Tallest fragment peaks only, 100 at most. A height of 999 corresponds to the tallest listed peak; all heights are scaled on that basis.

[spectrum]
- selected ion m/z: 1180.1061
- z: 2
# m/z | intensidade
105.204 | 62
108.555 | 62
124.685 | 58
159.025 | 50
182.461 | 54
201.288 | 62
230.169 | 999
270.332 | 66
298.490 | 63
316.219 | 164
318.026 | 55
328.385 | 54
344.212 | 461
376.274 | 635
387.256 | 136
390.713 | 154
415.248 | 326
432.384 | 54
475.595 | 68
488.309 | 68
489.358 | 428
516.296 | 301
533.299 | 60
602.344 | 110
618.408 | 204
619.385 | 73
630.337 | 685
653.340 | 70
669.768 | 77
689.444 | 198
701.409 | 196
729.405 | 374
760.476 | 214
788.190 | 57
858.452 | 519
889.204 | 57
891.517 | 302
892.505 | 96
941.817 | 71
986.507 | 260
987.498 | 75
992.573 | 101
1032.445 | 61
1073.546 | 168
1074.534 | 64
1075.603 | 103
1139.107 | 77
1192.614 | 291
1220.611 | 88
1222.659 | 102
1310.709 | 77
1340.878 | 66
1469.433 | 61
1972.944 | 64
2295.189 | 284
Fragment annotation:
376.274: y1
489.358: y2
618.408: y3
689.444: y4
760.476: y5
891.517: y6
992.573: y7
344.212: b1
415.248: b2
516.296: b3
630.337: b4
729.405: b5
858.452: b6
986.507: b7
1073.546: b8
1220.611: b9
1075.603: y8-CH4SO
316.219: a1
387.256: a2
488.309: a3
602.344: a4
701.409: a5
1192.614: a9
230.169: cleaved tag
Call: (tmt)-NATNVEQSFM(ox)TMAAEIK(tmt)
Assignment confidence: almost certain, 99%
Mods: a TMT 6/10/11-plex tag on the N-terminus, oxidation on M10 and a TMT 6/10/11-plex tag on K17
Chemical formula: C95[13C]8H169N23[15N]2O33S2
Monoisotopic mass: 2358.1965 Da
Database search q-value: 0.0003
From protein: Ras-related protein Rab-1A (Rab1a, P62821)
Protein positions: 157-173
Observed mass: 2358.198 Da

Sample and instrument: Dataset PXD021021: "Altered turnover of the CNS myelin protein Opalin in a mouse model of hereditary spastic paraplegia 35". Sample organism: Mus musculus. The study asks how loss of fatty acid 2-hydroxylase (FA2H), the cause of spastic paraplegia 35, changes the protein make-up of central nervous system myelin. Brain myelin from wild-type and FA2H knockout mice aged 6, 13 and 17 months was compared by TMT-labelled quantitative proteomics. Recorded for this sample: material: brain myelin; mixed conditions: wild type and FA2H knockout at 6, 13 and 17 months. For digestion, trypsin was used. Mass spectrometer used: LTQ Orbitrap Velos. Processing: isotope clusters collapsed and converted to charge 1; other peaks left as measured.